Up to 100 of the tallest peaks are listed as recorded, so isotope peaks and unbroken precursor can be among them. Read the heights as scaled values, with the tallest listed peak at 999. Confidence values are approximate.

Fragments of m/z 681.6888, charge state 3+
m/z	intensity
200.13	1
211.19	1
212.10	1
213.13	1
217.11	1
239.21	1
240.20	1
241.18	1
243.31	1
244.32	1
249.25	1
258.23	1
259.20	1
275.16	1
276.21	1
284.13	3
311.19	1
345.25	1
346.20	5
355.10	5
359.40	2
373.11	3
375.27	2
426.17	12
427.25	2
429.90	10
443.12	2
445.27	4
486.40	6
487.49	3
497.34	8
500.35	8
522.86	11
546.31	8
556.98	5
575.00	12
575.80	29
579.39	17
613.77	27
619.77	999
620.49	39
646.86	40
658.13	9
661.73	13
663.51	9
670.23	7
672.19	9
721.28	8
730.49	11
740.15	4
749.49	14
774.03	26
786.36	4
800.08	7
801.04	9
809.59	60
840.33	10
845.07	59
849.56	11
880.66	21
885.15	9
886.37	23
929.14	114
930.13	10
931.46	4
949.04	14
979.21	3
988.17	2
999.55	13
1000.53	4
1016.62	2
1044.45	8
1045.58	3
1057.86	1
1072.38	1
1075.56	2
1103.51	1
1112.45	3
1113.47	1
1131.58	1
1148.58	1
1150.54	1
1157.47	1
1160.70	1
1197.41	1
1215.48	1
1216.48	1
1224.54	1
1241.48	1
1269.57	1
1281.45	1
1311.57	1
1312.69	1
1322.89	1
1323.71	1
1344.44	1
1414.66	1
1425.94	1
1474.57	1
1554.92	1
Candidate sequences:
1) ADPAAASHPLLLN(-nh3)GDATVAQK: 60%
2) ADPAAASHPLLLNGDATVAQ(-nh3)K: 10%
Localization is not certain.
Observed mass: 2042.045 Da
Fragment matches (first sequence):
mz,ion
619.77,y19 3+
774.03,y15 2+
809.59,y16 2+
845.07,y17 2+
880.66,y18 2+
886.37,y9
929.14,y19 2+

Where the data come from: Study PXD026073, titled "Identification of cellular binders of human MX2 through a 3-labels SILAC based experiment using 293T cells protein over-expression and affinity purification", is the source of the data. The sample was obtained from Homo sapiens. Sample conditions: strain: 293T; material: cell lysate; extract: streptavidin affinity purification. The digesting enzyme was trypsin. Acquired on LTQ Orbitrap Velos. Fragment masses are of low resolution, good to about 0.5 m/z.